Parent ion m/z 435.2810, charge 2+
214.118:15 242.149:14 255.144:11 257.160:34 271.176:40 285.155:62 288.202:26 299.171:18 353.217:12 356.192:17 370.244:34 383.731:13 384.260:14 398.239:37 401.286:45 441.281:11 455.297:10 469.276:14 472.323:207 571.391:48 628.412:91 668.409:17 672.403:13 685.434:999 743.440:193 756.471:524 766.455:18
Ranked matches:
* LAGGVAIIR [very strong]
Modified residues: none
Monoisotopic mass: 868.5494 Da
Measured neutral mass: 868.547 Da
Residues the ladder does not order: I8-R9
Fragment matches: 214.118 is int. GGV; 242.149 is b3; 271.176 is y2-NH3; 285.155 is int. AGGV; 288.202 is y2; 299.171 is b4; 370.244 is a5; 384.260 is y3-NH3; 398.239 is b5; 401.286 is y3; 441.281 is a6; 455.297 is y4-NH3; 469.276 is b6; 472.323 is y4; 571.391 is y5; 628.412 is y6; 668.409 is y7-NH3; 685.434 is y7; 756.471 is y8

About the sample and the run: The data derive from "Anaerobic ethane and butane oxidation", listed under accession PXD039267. Two anaerobic bioreactor enrichments seeded with wastewater sludge were fed ethane or butane with nitrate to study nitrate-dependent oxidation of short-chain gaseous alkanes by "Ca. Alkanivorans nitratireducens". Metaproteomics was done on biomass taken in Phase 1 (nitrate reduction to nitrite and dinitrogen) and Phase 2 (nitrite reduction to ammonium and dinitrogen) of batch tests for each reactor. Proteolytic enzyme: trypsin. The peptide ions were fragmented by HCD; the mass spectrometer was Q Exactive.